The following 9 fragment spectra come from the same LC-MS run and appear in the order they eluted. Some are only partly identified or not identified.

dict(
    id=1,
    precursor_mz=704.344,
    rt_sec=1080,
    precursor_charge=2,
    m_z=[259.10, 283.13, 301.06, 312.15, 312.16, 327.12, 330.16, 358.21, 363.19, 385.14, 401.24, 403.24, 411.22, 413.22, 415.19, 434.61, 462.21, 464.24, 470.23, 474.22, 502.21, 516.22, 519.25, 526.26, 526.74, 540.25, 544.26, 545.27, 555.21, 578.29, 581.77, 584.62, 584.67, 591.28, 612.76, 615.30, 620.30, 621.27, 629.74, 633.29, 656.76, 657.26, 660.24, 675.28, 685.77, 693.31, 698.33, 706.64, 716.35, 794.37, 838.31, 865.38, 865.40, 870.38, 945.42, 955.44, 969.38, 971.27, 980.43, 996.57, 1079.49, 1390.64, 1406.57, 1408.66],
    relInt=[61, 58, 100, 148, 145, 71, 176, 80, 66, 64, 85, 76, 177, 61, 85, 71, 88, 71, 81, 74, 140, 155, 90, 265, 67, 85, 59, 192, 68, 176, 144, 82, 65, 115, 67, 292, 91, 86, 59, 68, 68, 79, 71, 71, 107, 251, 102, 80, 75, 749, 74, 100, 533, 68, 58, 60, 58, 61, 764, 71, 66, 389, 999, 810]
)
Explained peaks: -
Proposed peptide: unidentified
Several fragments fit a peptide of similar m/z: LDTVDATDGGTTSR (2+), giving b3+ 330.16, y6+ 578.29, b6+ 615.30, y7+ 693.31, b7+ 716.35, y8+ 794.37, y9+ 865.40, b10+ 945.42, y10+ 980.43

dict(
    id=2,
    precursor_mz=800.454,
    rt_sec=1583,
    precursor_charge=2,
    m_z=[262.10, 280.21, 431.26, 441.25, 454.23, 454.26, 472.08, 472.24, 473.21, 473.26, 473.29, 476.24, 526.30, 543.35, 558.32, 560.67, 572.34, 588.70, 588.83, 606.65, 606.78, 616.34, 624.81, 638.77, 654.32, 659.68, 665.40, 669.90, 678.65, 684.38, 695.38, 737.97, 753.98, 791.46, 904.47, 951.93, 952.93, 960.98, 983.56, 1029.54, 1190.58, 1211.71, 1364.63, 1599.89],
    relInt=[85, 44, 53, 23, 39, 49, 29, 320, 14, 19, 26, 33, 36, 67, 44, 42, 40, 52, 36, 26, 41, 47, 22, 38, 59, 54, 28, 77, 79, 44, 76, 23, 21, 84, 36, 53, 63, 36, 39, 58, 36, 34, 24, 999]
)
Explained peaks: -
Proposed peptide: unidentified

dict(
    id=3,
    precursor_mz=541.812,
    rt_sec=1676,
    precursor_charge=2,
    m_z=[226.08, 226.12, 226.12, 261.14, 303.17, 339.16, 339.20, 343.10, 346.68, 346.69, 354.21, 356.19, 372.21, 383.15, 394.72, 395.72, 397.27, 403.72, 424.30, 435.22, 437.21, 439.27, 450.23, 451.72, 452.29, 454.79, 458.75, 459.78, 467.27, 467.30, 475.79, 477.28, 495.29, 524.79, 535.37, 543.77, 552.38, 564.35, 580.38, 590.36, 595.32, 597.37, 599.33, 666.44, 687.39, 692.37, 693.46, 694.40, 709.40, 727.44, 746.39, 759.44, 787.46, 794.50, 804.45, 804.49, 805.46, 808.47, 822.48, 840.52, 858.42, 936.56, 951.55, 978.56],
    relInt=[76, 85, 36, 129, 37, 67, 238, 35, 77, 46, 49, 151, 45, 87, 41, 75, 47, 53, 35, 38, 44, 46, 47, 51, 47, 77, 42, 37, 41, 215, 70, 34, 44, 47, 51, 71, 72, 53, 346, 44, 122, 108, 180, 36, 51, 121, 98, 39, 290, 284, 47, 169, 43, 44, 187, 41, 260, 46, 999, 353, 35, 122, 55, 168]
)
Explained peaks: -
Proposed peptide: no reliable match

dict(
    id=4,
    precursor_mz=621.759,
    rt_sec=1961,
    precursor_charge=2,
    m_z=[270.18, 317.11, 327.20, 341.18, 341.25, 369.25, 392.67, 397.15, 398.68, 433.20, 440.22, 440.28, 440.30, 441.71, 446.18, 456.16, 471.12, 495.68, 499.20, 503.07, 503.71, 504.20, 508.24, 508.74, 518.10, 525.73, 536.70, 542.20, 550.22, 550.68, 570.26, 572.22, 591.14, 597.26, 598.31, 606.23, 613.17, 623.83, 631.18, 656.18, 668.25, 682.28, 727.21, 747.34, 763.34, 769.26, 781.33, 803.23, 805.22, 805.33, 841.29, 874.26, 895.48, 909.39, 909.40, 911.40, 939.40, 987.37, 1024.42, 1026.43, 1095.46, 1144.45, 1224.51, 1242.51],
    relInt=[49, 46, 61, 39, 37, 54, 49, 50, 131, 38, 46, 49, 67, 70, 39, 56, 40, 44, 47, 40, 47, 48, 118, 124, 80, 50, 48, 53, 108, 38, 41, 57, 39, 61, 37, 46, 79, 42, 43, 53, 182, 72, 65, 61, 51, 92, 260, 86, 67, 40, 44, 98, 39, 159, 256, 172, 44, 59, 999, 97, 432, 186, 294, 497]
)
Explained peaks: -
Proposed peptide: not identified

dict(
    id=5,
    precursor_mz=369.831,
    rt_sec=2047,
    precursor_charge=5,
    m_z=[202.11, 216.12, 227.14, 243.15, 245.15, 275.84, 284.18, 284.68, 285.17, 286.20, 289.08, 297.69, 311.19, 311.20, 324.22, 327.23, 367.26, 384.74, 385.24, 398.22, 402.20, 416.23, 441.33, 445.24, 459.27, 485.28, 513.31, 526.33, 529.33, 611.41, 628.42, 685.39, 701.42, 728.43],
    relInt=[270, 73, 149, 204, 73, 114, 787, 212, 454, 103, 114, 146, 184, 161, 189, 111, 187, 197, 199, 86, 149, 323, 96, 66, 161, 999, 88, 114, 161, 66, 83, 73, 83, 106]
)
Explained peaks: -
Proposed peptide: unknown

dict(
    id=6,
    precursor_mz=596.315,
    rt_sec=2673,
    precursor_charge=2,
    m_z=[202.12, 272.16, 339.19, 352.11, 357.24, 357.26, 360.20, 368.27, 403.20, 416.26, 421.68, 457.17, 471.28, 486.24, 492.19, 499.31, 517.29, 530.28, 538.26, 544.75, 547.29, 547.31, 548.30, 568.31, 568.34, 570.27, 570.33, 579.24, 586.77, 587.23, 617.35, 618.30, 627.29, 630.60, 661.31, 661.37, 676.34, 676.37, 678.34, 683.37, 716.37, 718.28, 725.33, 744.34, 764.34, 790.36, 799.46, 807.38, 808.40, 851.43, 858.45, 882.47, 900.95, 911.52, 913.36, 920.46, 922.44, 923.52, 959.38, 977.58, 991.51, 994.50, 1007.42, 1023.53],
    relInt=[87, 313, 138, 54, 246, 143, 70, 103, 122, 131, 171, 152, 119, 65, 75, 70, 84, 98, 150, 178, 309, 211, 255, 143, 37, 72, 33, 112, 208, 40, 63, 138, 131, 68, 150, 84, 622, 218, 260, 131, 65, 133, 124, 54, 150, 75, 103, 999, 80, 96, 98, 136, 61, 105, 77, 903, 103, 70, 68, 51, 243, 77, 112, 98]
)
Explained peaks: -
Proposed peptide: unidentified

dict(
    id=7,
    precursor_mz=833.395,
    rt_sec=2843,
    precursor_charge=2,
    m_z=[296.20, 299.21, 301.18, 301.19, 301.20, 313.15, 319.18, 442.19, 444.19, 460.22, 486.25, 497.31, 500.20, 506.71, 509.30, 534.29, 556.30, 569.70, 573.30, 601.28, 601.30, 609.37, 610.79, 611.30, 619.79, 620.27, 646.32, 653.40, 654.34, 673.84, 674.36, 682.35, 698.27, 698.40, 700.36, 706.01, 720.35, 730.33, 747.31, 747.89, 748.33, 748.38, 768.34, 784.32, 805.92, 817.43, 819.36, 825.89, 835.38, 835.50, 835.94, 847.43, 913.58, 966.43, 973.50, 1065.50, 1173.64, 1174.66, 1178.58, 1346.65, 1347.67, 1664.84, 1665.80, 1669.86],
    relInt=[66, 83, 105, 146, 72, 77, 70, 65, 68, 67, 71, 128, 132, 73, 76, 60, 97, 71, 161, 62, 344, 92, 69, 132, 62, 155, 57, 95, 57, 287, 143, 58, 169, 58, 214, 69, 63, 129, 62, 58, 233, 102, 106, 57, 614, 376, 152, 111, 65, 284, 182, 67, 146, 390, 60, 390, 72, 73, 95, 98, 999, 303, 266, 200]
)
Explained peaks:
620.27: y5+
748.33: y6+ +Q
819.36: y7+ +A
966.43: y8+ +F
1065.50: y9+ +V
1178.58: y10+ +L
1346.65: y12+ +PA
673.84: y12++
601.30: b6+
700.36: b7+ +V
847.43: b8+ +F
682.35: b7-H2O+
573.30: a6+
Proposed peptide: DGFPALVFAQNDESR (0.99)
PTMs: none
Species: Caulobacter vibrioides

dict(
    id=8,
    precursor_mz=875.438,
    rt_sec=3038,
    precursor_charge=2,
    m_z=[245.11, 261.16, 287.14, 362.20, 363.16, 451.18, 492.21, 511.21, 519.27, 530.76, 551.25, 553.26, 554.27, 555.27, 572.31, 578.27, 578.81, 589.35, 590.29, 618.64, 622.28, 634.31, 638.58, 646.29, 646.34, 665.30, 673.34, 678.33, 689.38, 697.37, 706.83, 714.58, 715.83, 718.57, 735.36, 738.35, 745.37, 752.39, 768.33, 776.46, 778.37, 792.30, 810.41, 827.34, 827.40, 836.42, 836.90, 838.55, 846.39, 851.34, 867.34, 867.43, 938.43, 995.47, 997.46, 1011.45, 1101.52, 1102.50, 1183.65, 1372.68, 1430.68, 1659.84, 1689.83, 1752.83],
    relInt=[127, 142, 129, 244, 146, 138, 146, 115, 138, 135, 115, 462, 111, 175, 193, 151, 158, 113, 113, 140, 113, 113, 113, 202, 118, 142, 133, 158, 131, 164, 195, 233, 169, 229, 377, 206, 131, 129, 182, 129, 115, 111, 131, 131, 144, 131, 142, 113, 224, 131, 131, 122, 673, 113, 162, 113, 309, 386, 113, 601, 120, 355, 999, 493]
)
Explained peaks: -
Proposed peptide: none found

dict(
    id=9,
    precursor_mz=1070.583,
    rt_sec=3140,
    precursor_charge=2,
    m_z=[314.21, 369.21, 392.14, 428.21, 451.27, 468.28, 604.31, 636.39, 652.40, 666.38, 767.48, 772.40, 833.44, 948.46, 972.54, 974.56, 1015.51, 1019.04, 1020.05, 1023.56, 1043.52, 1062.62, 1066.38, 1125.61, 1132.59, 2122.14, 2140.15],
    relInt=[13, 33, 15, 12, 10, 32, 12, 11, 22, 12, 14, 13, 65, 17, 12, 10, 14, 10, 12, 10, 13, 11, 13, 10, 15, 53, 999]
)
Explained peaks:
833.44: y9+
948.46: y10+ +D
1132.59: y12+ +LA
1020.05: y21++
369.21: b4+
468.28: b5+ +V
652.40: b7+ +LA
2140.15: prec+
Proposed peptide: TPGLVLADIQLADGSSGIDAVK (0.90)
PTMs: none
Species: Caulobacter vibrioides

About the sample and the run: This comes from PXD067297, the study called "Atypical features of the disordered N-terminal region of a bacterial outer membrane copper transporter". Sample organism: Caulobacter vibrioides NA1000. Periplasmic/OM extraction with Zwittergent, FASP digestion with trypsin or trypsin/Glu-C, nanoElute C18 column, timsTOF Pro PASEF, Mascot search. The sample: strain: NA1000; medium: PYE. Enzyme: trypsin. What were the spectra measured on? timsTOF Pro.